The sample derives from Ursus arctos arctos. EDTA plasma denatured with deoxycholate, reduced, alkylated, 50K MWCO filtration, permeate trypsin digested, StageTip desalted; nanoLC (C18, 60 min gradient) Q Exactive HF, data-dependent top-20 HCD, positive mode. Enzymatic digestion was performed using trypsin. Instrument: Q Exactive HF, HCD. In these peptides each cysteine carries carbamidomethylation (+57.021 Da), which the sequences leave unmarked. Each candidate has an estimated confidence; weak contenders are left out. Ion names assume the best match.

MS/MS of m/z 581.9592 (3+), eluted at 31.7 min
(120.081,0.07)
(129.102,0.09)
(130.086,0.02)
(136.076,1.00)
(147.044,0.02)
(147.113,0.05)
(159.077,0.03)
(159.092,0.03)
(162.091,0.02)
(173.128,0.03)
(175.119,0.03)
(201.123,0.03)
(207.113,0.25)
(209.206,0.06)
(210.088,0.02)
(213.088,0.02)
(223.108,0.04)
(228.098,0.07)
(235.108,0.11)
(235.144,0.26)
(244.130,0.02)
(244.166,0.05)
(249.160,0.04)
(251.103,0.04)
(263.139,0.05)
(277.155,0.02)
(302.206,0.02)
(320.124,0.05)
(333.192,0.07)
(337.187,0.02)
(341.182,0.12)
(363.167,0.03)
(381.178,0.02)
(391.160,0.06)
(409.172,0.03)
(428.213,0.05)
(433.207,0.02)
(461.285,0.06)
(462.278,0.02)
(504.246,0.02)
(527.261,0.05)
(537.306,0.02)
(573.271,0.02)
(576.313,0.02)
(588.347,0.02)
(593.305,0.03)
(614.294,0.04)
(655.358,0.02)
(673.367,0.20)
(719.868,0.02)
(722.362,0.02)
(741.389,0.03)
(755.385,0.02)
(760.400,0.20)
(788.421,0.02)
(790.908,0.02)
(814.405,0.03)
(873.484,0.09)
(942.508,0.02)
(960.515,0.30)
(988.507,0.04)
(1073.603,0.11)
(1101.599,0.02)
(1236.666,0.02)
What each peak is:
147.113 → y1 +K
333.192 → y2 +W
461.285 → y3 +K
576.313 → y4 +D
673.367 → y5 +P
337.187 → y5^2+
760.400 → y6 +S
873.484 → y7 +L
960.515 → y8 +S
1073.603 → y9 +L
537.306 → y9^2+
1236.666 → y10 +Y
719.868 → y12^2+ +S(fo)S
755.385 → y13^2+ +A
790.908 → y14^2+ +A
235.108 → b2 +YA
129.102 → y1-H2O
130.086 → y1-NH3
655.358 → y5-H2O
942.508 → y8-H2O
207.113 → a2
173.128 → int LS-CO
201.123 → int LS
213.088 → int PD
223.108 → int SY-CO
244.130 → int DK
249.160 → int YL-CO
251.103 → int SY
277.155 → int YL
341.182 → int PDK
428.213 → int SPDK
527.261 → int PDKW
136.076 → immonium Y
159.092 → immonium W
Best candidate: YAAS(fo)SYLSLSPDKWK
Match confidence: 45%
Competing matches: YAASS(fo)YLSLSPDKWK (45%)